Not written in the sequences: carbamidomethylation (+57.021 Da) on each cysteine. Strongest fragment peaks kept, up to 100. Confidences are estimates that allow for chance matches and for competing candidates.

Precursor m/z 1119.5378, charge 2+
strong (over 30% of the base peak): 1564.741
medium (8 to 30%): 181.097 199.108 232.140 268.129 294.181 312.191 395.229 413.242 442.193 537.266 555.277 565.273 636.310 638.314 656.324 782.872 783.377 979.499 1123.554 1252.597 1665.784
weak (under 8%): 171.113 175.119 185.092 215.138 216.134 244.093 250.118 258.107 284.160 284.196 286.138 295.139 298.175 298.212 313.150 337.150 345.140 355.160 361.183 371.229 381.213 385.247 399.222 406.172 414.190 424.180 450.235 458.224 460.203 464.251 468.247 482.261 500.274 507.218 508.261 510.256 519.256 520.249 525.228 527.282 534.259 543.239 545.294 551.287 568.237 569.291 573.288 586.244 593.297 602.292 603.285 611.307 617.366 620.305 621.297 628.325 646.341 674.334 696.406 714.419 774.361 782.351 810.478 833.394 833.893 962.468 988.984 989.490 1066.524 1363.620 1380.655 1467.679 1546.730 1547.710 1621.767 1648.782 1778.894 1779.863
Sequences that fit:
* SSSPTLTPSQEGSPVFAGFEGR, probability 0.99
Mods: none
Formula: C97H148N26O35
Theoretical neutral mass: 2237.0600 Da
Intensity explained: 73%
Measured neutral mass: 2237.061 Da
Residues whose order the peaks leave open: P4-T5, P14-V15, G18-F19
Identified fragments: internal PT-CO = 171.113, y1 = 175.119, internal PT-H2O = 181.097, internal SP = 185.092, internal PT = 199.108, internal TL = 215.138, y2 = 232.140, b3-H2O = 244.093, internal QE = 258.107, internal SPT-H2O = 268.129, internal SPV = 284.160, internal SPT = 286.138, internal PTL-H2O = 294.181, internal PSQ-H2O = 295.139, internal PTL = 312.191, internal PSQ = 313.150, internal SQE = 345.140, y3 = 361.183, internal SPTL = 399.222, internal PTLT = 413.242, b5-H2O = 442.193, b5 = 460.203, a6 = 545.294, b6-H2O = 555.277, y5 = 565.273, b6 = 573.288, internal PSQEGS = 586.244, y6 = 636.310, a7 = 646.341, b7-H2O = 656.324, b7 = 674.334, y15-NH3²⁺ = 774.361, y15²⁺ = 782.872, y7 = 783.377, y16²⁺ = 833.394, y16²⁺ 13C = 833.893, y9-NH3 = 962.468, y9 = 979.499, y19²⁺ = 988.984, y19²⁺ 13C = 989.490, y10 = 1066.524, y11 = 1123.554, y12 = 1252.597, y13-NH3 = 1363.620, y13 = 1380.655, y14 = 1467.679, y15-H2O = 1546.730, y15-NH3 = 1547.710, y15 = 1564.741, y16 = 1665.784

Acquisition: The spectra were recorded with HCD fragmentation. The peptides are synthetic standards.